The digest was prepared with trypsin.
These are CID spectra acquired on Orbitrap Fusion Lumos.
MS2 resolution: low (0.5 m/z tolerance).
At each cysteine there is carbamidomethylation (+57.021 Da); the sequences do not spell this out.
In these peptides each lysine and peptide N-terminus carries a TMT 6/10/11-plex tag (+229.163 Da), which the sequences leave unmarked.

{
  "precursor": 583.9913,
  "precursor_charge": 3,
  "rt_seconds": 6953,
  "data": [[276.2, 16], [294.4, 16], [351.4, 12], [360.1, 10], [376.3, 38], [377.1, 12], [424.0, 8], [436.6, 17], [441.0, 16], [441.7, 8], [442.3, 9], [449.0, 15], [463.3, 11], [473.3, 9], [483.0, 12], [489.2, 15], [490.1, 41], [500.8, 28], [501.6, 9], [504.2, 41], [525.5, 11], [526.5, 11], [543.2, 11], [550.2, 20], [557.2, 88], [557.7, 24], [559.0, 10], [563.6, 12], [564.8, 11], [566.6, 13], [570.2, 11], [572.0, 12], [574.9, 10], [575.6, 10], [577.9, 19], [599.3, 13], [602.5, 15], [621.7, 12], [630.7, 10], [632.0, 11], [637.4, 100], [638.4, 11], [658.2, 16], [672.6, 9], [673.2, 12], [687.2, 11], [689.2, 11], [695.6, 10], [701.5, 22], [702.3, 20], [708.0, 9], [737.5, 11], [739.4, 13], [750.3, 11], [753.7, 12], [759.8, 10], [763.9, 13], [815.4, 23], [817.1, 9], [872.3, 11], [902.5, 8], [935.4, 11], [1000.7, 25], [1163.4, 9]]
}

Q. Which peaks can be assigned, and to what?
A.
276.2	y(2)
490.1	y(4)
637.4	y(5)
750.3	y(6)
935.4	y(8)
815.4	b(5)
1000.7	b(7)
500.8	b(7)^2
557.2	b(8)^2
473.3	y(4)-NH3
638.4	y(5) M+1

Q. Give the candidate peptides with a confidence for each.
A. TLEEIGQIFDVTR 0.99

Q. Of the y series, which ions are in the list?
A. y2, y4, y5, y6 and y8.

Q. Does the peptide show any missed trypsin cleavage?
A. None present.

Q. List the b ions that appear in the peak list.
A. b5, b7 and b8.